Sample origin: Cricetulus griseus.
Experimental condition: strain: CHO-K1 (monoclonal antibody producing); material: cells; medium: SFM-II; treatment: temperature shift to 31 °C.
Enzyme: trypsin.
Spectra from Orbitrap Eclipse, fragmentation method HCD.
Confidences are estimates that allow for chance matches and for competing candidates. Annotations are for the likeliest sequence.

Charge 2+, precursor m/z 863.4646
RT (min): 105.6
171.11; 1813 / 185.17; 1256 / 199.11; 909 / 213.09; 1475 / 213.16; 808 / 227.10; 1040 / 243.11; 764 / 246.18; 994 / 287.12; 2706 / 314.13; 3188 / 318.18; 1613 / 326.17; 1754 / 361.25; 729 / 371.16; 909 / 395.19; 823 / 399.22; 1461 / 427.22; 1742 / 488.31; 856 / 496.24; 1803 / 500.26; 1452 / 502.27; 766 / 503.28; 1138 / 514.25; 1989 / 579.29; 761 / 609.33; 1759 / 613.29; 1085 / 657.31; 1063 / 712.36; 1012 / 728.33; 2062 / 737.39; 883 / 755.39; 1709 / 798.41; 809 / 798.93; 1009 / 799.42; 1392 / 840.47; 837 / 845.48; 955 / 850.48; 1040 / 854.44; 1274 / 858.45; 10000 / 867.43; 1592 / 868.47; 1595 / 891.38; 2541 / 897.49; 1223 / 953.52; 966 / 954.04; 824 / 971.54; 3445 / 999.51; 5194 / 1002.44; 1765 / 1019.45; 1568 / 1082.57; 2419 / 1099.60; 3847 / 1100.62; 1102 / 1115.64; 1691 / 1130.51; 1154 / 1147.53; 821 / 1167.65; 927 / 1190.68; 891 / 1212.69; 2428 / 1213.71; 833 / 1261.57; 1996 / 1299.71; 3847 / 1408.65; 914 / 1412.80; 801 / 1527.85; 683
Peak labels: a2 (171.11) | b2 (199.11) | internal PD (213.09) | y2 (246.18) | b3 (314.13) | internal PDL (326.17) | a4 (399.22) | b4 (427.22) | y4 (488.31) | b5-H2O (496.24) | b5 (514.25) | b6-H2O (609.33) | b7-H2O (737.39) | b7 (755.39) | b8-H2O (850.48) | y8 (858.45) | b8 (868.47) | y9-H2O (953.52) | y9 (971.54) | y10-NH3 (1082.57) | y10 (1099.60) | y11 (1212.69) | y12 (1299.71) | y13 (1412.80) | y14 (1527.85)
Top candidate: TPDLSIQLPSADLEVK [99%]
PTMs: none
Formula: C76H128N18O27
Share of listed intensity explained: 51%
Backbone bonds with an ion: 9 of 15
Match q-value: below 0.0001
Observed mass: 1724.915 Da
Order taken from the database: T1-P2, P9-D12, L13-E14, V15-K16